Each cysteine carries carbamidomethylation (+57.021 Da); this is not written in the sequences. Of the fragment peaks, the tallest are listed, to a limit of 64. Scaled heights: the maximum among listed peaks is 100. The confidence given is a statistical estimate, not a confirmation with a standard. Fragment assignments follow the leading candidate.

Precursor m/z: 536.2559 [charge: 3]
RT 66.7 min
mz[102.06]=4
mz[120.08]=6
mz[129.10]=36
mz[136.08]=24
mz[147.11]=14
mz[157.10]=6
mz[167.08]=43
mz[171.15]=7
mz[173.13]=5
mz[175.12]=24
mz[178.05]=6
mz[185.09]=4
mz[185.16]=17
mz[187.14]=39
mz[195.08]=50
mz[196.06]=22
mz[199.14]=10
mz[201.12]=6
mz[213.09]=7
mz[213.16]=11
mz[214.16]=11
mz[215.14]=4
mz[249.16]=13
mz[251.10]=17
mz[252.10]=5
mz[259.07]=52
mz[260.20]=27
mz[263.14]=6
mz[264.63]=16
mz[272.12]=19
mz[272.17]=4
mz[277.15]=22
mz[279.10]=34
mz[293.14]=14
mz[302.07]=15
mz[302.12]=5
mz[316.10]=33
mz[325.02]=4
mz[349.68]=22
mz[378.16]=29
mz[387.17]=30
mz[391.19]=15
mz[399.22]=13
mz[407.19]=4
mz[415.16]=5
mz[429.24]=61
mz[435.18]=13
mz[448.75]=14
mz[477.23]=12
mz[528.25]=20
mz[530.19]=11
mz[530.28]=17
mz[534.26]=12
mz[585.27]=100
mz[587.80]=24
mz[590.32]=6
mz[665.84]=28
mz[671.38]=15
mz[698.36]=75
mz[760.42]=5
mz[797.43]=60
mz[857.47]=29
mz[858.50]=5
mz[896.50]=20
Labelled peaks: 175.12 -> y(1)+ +R | 391.19 -> y(3)+ +SE | 528.25 -> y(4)+ +H | 264.63 -> y(4)++ | 585.27 -> y(5)+ +G | 293.14 -> y(5)++ | 698.36 -> y(6)+ +I | 349.68 -> y(6)++ | 797.43 -> y(7)+ +V | 399.22 -> y(7)++ | 896.50 -> y(8)+ +V | 448.75 -> y(8)++ | 530.28 -> y(9)++ +Y | 587.80 -> y(10)++ +D | 665.84 -> y(12)++ +GV | 213.09 -> b(2)-CH4SO+ | 259.07 -> b(2)-H2O+ | 316.10 -> b(3)-H2O+ | 415.16 -> b(4)-H2O+ | 530.19 -> b(5)-H2O+ | 102.06 -> a(1)+ | 129.10 -> internal GV-CO | 157.10 -> internal GV | 171.15 -> internal VV-CO | 185.16 -> internal VI-CO | 199.14 -> internal VV | 213.16 -> internal VI | 251.10 -> internal DY-CO | 263.14 -> internal YV | 272.12 -> internal GVD | 279.10 -> internal DY | 378.16 -> internal VDY | 435.18 -> internal GVDY | 477.23 -> internal VDYV | 136.08 -> imm Y
Rank 1: EM[Oxidation]GVDYVVIGHSER (0.99)
PTMs: oxidation on M2
Monoisotopic mass: 1605.7457 Da
Precursor error: +0.1 ppm
Cleavages seen: 10 of 13
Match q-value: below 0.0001
Protein's organism: Liquorilactobacillus hordei

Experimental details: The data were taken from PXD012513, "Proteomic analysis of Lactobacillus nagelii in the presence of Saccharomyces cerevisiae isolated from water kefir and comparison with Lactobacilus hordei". Sample conditions: organism: Liquorilactobacillus hordei; strain: TMW 1.1822; material: whole culture cells; treatment: none (single culture); time: 10 hour; medium: water kefir medium. The peptides come from proteins digested with trypsin. Acquisition: HCD on Q Exactive HF.